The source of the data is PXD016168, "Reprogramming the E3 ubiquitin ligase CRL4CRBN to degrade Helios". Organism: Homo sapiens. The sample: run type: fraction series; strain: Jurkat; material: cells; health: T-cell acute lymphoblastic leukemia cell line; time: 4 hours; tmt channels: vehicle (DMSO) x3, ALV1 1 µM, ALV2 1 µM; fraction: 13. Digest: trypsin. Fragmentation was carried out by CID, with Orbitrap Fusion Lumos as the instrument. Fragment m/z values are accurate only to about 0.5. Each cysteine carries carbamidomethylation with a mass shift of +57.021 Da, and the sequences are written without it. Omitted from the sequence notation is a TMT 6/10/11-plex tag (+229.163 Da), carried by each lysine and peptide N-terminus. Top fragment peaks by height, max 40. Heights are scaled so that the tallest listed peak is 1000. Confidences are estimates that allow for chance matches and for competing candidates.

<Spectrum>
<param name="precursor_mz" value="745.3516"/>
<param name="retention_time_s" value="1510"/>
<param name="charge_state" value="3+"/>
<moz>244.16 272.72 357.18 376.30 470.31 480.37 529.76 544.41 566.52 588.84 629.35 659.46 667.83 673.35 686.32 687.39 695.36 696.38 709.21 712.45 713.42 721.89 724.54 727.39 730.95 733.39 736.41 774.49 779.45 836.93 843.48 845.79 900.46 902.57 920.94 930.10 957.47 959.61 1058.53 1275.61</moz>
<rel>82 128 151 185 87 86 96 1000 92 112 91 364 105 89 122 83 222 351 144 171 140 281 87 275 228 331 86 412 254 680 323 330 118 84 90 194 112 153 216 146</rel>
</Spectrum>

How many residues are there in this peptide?
Length: 20 residues.

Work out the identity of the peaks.
- 272.72: y3^2
- 376.30: y1
- 480.37: y8^2
- 529.76: b10^2
- 544.41: y3
- 588.84: y10^2
- 629.35: b12-H2O^2
- 659.46: y4
- 667.83: y12^2
- 686.32: b14-H2O^2
- 695.36: b14^2
- 696.38: y13^2
- 721.89: b15-H2O^2
- 730.95: b15^2
- 774.49: y5
- 779.45: b16-H2O^2
- 836.93: b17-H2O^2
- 843.48: b7
- 845.79: b17^2
- 900.46: b8
- 902.57: y7
- 920.94: b19-H2O^2
- 930.10: b19^2
- 957.47: b9
- 959.61: y8
- 1058.53: b10
- 1275.61: b12

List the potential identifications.
GPEDSGAGGTGCGGADDPAK [99%]

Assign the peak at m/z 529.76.
m/z 529.76 is assigned as b10^2, that is, the first 10 residues (GPEDSGAGGT), charge 2+.

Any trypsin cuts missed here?
The peptide contains none.